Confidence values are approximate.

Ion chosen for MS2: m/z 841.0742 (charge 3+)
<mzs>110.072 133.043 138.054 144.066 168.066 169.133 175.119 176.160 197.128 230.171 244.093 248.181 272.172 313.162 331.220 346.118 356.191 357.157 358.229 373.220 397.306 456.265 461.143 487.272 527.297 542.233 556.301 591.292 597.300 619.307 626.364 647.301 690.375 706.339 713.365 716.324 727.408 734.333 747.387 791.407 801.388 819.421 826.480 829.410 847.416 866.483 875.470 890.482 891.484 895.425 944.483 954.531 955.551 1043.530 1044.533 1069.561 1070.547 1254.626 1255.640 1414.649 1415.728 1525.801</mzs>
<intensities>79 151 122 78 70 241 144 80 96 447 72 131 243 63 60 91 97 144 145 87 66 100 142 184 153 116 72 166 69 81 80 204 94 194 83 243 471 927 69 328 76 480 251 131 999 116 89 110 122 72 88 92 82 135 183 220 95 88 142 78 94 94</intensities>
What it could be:
* [+229.1629]-QEC[+57.0215]SIPVC[+57.0215]GQDQVTVAM[+15.9949]TPR | 99%
Modifications: a TMT 6/10/11-plex tag on the N-terminus, carbamidomethylation on C3, carbamidomethylation on C8 and oxidation on M17
Formula: C100[13C]4H174N29[15N]O36S3
Calculated mass: 2520.1974 Da
Error: +1.3 ppm
Matched intensity: 74%
Bonds covered: 12 of 19
Species: Homo sapiens
Observed mass: 2520.201 Da
Peak identities:
* 133.043 = imm. C(cam)
* 169.133 = internal PV-CO
* 175.119 = y1
* 197.128 = internal PV
* 230.171 = cleaved tag
* 244.093 = internal QD
* 272.172 = y2
* 346.118 = internal C[+57.0215]GQ
* 356.191 = y3-NH3
* 357.157 = internal PVC[+57.0215]
* 358.229 = b1
* 373.220 = y3
* 461.143 = internal C[+57.0215]GQD
* 487.272 = b2
* 527.297 = y5-CH4SO
* 591.292 = y5
* 619.307 = a3
* 626.364 = y6-CH4SO
* 647.301 = b3
* 706.339 = a4
* 716.324 = b4-H2O
* 727.408 = y7-CH4SO
* 734.333 = b4
* 791.407 = y7
* 819.421 = a5
* 826.480 = y8-CH4SO
* 829.410 = b5-H2O
* 847.416 = b5
* 890.482 = y8
* 891.484 = y8 isotope
* 954.531 = y9-CH4SO
* 1043.530 = b7
* 1069.561 = y10-CH4SO

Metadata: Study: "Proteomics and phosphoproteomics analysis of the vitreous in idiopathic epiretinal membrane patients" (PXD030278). Sample source (organism): Homo sapiens. Sample conditions: material: vitreous humor. Protease for the digest: trypsin. The mass spectrometer used was Orbitrap Exploris 480, with HCD as the fragmentation method.